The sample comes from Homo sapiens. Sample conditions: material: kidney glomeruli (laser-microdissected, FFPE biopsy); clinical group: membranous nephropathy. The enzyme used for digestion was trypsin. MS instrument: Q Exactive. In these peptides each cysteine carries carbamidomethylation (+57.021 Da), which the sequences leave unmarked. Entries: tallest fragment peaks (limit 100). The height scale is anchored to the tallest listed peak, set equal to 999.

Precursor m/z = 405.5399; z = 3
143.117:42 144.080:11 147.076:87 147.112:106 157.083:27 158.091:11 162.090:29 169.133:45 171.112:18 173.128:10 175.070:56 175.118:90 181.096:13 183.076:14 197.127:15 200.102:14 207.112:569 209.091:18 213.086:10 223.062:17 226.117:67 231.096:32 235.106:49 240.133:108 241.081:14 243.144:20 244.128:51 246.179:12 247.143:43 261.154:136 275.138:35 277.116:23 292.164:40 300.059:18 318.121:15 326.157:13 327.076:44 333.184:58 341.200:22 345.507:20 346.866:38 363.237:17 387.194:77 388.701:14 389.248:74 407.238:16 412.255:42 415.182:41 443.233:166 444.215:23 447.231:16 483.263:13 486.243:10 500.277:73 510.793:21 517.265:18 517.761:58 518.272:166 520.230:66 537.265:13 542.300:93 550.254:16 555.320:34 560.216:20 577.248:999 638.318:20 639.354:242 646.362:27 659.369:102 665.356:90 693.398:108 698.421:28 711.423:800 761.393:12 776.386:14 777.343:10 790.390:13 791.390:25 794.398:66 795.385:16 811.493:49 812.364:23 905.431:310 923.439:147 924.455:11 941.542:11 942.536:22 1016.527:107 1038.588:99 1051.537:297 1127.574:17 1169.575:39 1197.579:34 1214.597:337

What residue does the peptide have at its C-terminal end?
Lysine, i.e. K.

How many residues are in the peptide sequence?
It contains 9 residues.

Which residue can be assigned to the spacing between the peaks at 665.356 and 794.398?
The gap is 129.042, which matches glutamate (E), residue mass 129.043.

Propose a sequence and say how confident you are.
YKEEFEKNK
Confidence in the match: confident, 99%

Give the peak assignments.
y1 at 147.112 | y2 at 261.154 | y3 at 389.248 | y5 at 665.356 | y5^2+ at 333.184 | y6 at 794.398 | y7 at 923.439 | y8 at 1051.537 | b2 at 292.164 | b4 at 550.254 | y2-18 at 243.144 | y2-17 at 244.128 | y4-18 at 500.277 | y6-18 at 776.386 | y6-18^2+ at 388.701 | y7-18 at 905.431 | y8-18^2+ at 517.265 | y8-17^2+ at 517.761 | b2-17 at 275.138 | prec at 1214.597